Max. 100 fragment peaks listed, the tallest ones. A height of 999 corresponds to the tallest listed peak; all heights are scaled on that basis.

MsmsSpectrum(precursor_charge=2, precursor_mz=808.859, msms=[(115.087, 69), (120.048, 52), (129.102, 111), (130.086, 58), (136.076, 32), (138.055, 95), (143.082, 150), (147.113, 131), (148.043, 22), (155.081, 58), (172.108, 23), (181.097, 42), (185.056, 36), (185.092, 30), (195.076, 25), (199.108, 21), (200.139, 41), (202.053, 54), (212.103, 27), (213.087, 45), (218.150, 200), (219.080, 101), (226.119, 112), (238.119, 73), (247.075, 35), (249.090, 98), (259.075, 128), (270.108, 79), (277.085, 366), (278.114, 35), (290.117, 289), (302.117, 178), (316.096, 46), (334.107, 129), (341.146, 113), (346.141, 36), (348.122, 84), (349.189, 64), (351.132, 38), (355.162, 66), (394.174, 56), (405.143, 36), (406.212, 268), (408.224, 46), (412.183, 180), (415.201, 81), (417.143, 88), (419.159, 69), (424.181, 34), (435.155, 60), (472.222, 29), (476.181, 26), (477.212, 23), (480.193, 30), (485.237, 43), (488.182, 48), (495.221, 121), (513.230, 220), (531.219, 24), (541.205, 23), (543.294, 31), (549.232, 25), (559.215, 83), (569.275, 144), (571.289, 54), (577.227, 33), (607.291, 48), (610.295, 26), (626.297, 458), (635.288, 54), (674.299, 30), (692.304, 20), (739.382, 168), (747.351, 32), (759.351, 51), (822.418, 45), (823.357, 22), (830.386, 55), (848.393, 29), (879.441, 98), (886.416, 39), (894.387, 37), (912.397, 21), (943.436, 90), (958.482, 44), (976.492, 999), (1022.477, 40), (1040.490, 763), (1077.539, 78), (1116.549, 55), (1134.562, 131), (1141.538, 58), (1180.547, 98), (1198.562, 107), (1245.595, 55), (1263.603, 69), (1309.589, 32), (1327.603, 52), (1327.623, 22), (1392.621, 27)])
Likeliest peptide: AAM[+15.9949]EGTPGM[+15.9949]IGYGMAK
P(correct): 99%
Theoretical neutral mass: 1615.7044 Da
Bond coverage: 14 of 15
Protein: Dihydropteridine reductase (LOC118266284, A0A9R0EI70)
Position in protein: 131-146
Annotated peaks: 115.087 a2 | 129.102 y1-18 | 130.086 y1-17 | 136.076 imm Y | 143.082 b2 | 147.113 y1 | 200.139 y2-18 | 218.150 y2 | 226.119 b3-64 | 278.114 GYG internal | 290.117 b3 | 302.117 PGM[+15.9949] internal | 316.096 M[+15.9949]EG-18 internal | 334.107 M[+15.9949]EG internal | 348.122 AM[+15.9949]E internal | 349.189 y3 | 355.162 b4-64 | 405.143 AM[+15.9949]EG internal | 406.212 y4 | 412.183 b5-64 | 415.201 PGM[+15.9949]I internal | 419.159 b4 | 435.155 M[+15.9949]EGT internal | 472.222 y9^2+ | 476.181 b5 | 513.230 b6-64 | 549.232 a6 | 559.215 b6-18 | 569.275 y5 | 577.227 b6 | 626.297 y6 | 635.288 PGM[+15.9949]IGY internal | 739.382 y7 | 822.418 y8-64 | 879.441 y9-64 | 886.416 y8 | 943.436 y9 | 976.492 y10-64 | 1040.490 y10 | 1077.539 y11-64 | 1134.562 y12-64 | 1141.538 y11 | 1180.547 y12-18 | 1198.562 y12 | 1263.603 y13-64 | 1309.589 y13-18 | 1327.603 y13

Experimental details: Species in the dataset: Spodoptera frugiperda and Trichoplusia ni. Recorded for this sample: strain: Sf21; material: cells; extract: tryptic peptides, high pH reversed-phase prefractionated; method: MaxQuant Andromeda peak list, HCD FTMS. Peptides were produced with trypsin as the protease. Multiply charged fragments may be listed at their singly charged m/z, since the data were charge-deconvoluted.